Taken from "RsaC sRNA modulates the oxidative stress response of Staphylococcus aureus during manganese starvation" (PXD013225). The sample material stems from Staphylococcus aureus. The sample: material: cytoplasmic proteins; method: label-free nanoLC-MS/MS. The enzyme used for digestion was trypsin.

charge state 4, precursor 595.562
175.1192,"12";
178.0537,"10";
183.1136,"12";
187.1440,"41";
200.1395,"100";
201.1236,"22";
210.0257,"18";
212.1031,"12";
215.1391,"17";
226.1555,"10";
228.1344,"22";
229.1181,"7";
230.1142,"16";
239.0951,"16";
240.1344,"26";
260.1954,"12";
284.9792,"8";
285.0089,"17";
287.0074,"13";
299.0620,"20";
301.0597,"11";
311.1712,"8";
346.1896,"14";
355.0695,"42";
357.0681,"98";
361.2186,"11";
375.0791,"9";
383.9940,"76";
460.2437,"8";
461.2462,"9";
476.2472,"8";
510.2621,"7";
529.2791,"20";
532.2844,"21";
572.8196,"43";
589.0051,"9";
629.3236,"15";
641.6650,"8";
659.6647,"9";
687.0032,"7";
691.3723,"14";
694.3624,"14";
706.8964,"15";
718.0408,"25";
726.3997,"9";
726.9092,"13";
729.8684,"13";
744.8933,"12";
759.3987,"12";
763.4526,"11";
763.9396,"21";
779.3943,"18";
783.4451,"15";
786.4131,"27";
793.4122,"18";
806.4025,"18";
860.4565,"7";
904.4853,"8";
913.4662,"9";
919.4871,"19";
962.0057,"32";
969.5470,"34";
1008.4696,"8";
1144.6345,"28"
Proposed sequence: NITQDQDIHAVPKLDSKDVSR
Probability correct: 99%
Cleavages seen: 11 of 20
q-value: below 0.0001
Protein match: UPF0457 protein SAV2173 (SAV2173, Q931G8)
Location: 30-50
Protein's organism: Staphylococcus aureus
Explained peaks:
175.1192,"12" "y_1";
178.0537,"10" "none";
183.1136,"12" "none";
187.1440,"41" "none";
200.1395,"100" "a_2";
201.1236,"22" "none";
210.0257,"18" "none";
212.1031,"12" "none";
215.1391,"17" "none";
226.1555,"10" "none";
228.1344,"22" "b_2";
229.1181,"7" "none";
230.1142,"16" "y_4-NH3^2+";
239.0951,"16" "none";
240.1344,"26" "none";
260.1954,"12" "none";
284.9792,"8" "none";
285.0089,"17" "none";
287.0074,"13" "none";
299.0620,"20" "none";
301.0597,"11" "none";
311.1712,"8" "b_3-H2O";
346.1896,"14" "y_6^2+";
355.0695,"42" "none";
357.0681,"98" "none";
361.2186,"11" "y_3";
375.0791,"9" "none";
383.9940,"76" "none";
460.2437,"8" "y_8^2+";
461.2462,"9" "none";
476.2472,"8" "y_4";
510.2621,"7" "none";
529.2791,"20" "none";
532.2844,"21" "none";
572.8196,"43" "y_10^2+";
589.0051,"9" "none";
629.3236,"15" "none";
641.6650,"8" "y_17^3+";
659.6647,"9" "none";
687.0032,"7" "none";
691.3723,"14" "y_6";
694.3624,"14" "none";
706.8964,"15" "none";
718.0408,"25" "y_19^3+";
726.3997,"9" "y_13^2+";
726.9092,"13" "none";
729.8684,"13" "none";
744.8933,"12" "none";
759.3987,"12" "none";
763.4526,"11" "none";
763.9396,"21" "none";
779.3943,"18" "none";
783.4451,"15" "none";
786.4131,"27" "none";
793.4122,"18" "none";
806.4025,"18" "y_7";
860.4565,"7" "none";
904.4853,"8" "y_16^2+";
913.4662,"9" "none";
919.4871,"19" "y_8";
962.0057,"32" "y_17^2+";
969.5470,"34" "none";
1008.4696,"8" "none";
1144.6345,"28" "y_10"